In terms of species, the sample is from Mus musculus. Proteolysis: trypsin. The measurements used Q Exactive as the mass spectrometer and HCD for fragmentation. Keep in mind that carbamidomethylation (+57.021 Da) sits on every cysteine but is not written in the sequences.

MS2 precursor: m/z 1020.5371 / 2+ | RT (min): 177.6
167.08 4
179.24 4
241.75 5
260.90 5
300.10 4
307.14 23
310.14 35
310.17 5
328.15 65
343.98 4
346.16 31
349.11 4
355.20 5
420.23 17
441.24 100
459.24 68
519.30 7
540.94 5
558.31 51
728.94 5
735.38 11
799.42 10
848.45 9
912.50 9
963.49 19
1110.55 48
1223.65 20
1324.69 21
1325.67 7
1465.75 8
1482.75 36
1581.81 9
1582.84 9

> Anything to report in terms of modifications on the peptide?
Yes: acetylation on the N-terminus.

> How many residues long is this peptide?
The peptide is 18 residues long.

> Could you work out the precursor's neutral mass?
First m/z − 1.00728, then × 2: 2039.060 Da.

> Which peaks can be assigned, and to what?
307.14: y2; 328.15: b3-H2O; 346.16: b3; 420.23: y3; 441.24: b4-H2O; 459.24: b4; 519.30: y4; 558.31: b5; 735.38: y6; 799.42: b8-H2O; 848.45: y7; 912.50: b9-H2O; 963.49: y8; 1110.55: y9; 1223.65: y10; 1324.69: y11; 1465.75: y13-NH3; 1482.75: y13; 1581.81: y14

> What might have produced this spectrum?
  [Acetyl]-TTTLVSATIFDLSEVLCK (prob. 99%)